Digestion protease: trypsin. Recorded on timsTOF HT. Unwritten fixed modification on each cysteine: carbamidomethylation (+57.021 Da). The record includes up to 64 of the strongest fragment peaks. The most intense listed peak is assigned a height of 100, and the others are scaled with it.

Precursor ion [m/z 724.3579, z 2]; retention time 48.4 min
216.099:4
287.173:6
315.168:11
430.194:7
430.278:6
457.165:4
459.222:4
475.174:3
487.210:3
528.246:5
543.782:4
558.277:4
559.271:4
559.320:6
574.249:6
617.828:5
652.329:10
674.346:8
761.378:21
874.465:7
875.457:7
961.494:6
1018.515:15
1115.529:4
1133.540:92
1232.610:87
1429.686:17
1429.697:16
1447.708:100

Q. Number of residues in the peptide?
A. Number of residues: 15.

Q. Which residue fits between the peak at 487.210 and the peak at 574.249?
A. The interval measures 87.039 and matches serine (S), residue mass 87.032.

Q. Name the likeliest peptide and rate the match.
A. SGAVDGSLSDEAALR
Confidence in the match: 99%
Other contenders: -

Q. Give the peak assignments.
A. 430.278 (y_4); 559.320 (y_5); 674.346 (y_6); 761.378 (y_7); 874.465 (y_8); 961.494 (y_9); 1018.515 (y_10); 1133.540 (y_11); 1232.610 (y_12); 652.329 (y_13^2); 216.099 (b_3); 315.168 (b_4); 430.194 (b_5); 487.210 (b_6); 574.249 (b_7); 1115.529 (y_11-18); 287.173 (a_4); 459.222 (a_6); 1447.708 (precursor)

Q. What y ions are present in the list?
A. y4, y5, y6, y7, y8, y9, y10, y11, y12 and y13.

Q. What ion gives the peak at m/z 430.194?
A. The ion at m/z 430.194 is b_5, corresponding to the first 5 residues (SGAVD), charge 1+.

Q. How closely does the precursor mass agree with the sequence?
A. The expected m/z is 724.3548, making the error +4.3 ppm.